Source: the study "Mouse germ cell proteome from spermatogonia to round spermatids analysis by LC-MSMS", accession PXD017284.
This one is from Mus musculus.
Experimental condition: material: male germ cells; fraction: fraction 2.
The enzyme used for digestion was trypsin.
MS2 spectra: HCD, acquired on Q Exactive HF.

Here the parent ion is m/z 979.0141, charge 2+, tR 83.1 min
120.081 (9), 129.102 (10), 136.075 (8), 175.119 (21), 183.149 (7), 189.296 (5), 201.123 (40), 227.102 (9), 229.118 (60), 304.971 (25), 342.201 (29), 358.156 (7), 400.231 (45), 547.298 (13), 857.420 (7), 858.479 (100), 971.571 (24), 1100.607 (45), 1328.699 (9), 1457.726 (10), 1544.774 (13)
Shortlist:
  DLLASEDIEIPTLFPQR, probability 99%
PTMs: none; Theoretical neutral mass: 1956.0204 Da; Intensity explained: 84%; Cleavages seen: 10 of 16; Species: Mus musculus; Precursor neutral mass: 1956.014 Da
Ions assigned: 175.119 y1, 400.231 y3, 547.298 y4, 858.479 y7, 971.571 y8, 1100.607 y9, 1328.699 y11, 1544.774 y13, 229.118 b2, 342.201 b3, 857.420 b8, 201.123 a2, 120.081 imm(F)